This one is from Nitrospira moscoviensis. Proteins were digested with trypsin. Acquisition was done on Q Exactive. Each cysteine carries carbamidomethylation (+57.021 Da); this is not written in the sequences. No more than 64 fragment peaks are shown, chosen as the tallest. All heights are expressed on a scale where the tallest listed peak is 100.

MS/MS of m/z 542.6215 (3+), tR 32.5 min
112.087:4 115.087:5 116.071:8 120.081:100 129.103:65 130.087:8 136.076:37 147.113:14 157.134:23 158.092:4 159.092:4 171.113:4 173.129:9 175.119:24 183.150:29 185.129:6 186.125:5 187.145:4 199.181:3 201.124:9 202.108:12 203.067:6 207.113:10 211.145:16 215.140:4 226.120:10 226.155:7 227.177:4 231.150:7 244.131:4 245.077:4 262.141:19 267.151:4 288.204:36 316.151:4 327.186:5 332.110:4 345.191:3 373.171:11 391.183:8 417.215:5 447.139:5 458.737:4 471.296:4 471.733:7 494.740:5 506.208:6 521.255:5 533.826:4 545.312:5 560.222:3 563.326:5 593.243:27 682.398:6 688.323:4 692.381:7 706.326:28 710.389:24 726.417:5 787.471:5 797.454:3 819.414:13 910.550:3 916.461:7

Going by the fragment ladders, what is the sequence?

The precursor ion (m/z 542.6215, charge 3+) has a neutral mass of 1624.843 Da.

y ions, from the C-terminus, starting at water plus a proton (19.018):
y1 147.113: +128.095 = K
y2 262.141: +115.028 = D
y3 391.183: +129.042 = E
y4 506.208: +115.025 = D
y5 593.243: +87.035 = S
y6 706.326: +113.083 = L/I
y7 819.414: +113.088 = L/I
y8 916.461: +97.047 = P
From the end of the y ladder to the whole peptide (MH+): 709.39 = unidentified residues

b ladder, read from the N-terminal end, beginning with a proton (1.007):
b ion 563.326: +562.319 = unidentified residues
b ion 710.389: +147.063 = F

Putting the steps together: [gap 562.319]FPLLSDEDK. This is not a full sequence. Each L may be isoleucine.

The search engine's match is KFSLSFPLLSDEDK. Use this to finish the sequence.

- KFSLS: calculated 562.311, observed 562.319
Total: 1624.835 Da calculated, 1624.843 Da from the precursor.

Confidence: firm, 99%
Annotated peaks:
mz,ion
120.081,immonium F
129.103,y_1-H2O
183.150,int(PL-CO)
706.326,y_6
593.243,y_5
710.389,b_6
262.141,y_2
211.145,int(PL)
147.113,y_1
819.414,y_7
373.171,y_3-H2O
201.124,int(SL)
173.129,int(SL-CO)
130.087,y_1-NH3
391.183,y_3
692.381,b_6-H2O
916.461,y_8
506.208,y_4
203.067,int(SD)
682.398,a_6
563.326,b_5
447.139,int(SDED)
545.312,b_5-H2O
245.077,int(DE)
471.296,int(FPLL)
688.323,y_6-H2O
332.110,int(SDE)
458.737,y_8 2+
244.131,y_2-H2O
316.151,int(LSD)
227.177,int(LL)
345.191,b_3-H2O
199.181,int(LL-CO)